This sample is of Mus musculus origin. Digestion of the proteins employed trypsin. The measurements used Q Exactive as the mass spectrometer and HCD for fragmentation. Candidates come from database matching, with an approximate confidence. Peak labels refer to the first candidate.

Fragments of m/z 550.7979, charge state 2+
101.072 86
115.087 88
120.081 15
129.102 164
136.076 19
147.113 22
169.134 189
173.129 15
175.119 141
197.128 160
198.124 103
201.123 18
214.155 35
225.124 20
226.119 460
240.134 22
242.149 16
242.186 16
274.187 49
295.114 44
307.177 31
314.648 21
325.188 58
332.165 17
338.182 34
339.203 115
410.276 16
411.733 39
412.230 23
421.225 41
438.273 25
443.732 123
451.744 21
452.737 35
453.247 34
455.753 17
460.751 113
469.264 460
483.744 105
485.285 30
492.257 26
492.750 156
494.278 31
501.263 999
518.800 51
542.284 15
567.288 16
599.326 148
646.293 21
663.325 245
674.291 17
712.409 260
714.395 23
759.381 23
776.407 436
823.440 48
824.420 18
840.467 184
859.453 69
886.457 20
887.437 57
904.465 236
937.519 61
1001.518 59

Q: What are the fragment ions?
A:
101.072,Imm-Q
169.134,a2
175.119,y1
197.128,b2
198.124,int. PQ-CO
214.155,int. QL-CO
226.119,int. PQ
242.149,int. QL
274.187,y2
307.177,b3-H2O
325.188,b3
332.165,y5^2+
339.203,int. PQL
410.276,a4
421.225,y3
438.273,b4
452.737,y7^2+
453.247,int. PQLN
469.264,y8-CH4SO^2+
485.285,y4-CH4SO
492.750,y8-NH3^2+
501.263,y8^2+
518.800,prec-CH4SO^2+
542.284,prec-NH3^2+
599.326,y5-CH4SO
646.293,y5-NH3
663.325,y5
712.409,y6-CH4SO
759.381,y6-NH3
776.407,y6
840.467,y7-CH4SO
887.437,y7-NH3
904.465,y7
937.519,y8-CH4SO
1001.518,y8

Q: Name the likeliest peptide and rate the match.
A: VPQLNQM[Oxidation]VR
Confidence in the match: secure, 99%
Also possible: none in contention